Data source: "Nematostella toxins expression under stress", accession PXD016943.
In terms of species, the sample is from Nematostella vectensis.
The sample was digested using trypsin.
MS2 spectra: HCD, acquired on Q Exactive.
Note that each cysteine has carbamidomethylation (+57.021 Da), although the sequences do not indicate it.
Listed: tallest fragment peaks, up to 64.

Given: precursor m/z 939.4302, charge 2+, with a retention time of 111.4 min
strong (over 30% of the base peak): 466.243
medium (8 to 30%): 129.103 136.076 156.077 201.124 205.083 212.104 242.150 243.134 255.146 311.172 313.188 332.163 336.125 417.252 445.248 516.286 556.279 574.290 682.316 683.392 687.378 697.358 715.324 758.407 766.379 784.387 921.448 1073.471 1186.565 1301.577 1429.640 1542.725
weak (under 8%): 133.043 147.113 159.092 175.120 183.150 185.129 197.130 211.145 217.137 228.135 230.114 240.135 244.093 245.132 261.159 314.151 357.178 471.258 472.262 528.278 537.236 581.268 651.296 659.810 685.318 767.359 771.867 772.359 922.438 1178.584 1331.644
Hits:
#1 ARVEQVCDDLDQLMGE - probable, 90%
Modified residues: only the fixed ones; Calculated monoisotopic mass: 1876.8295 Da; Precursor error: +8.7 ppm; Intensity explained: 17%; Cleavages seen: 7 of 15; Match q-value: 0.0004; Protein: Vinculin (NEMVEDRAFT_v1g245872, A7SKI3); Protein positions: 315-330; Order not fixed by the main ion series: A1-V6, C7-D9, G15-E16
Explained peaks:
imm. C(cam): 133.04
y2+: 205.08
y3+: 336.13
b9++: 537.24
b11++: 651.30
b6+: 683.39
b12++: 715.32
b13++: 771.87
b9+: 1073.47
b10+: 1186.57
b11+: 1301.58
b12+: 1429.64
b13+: 1542.73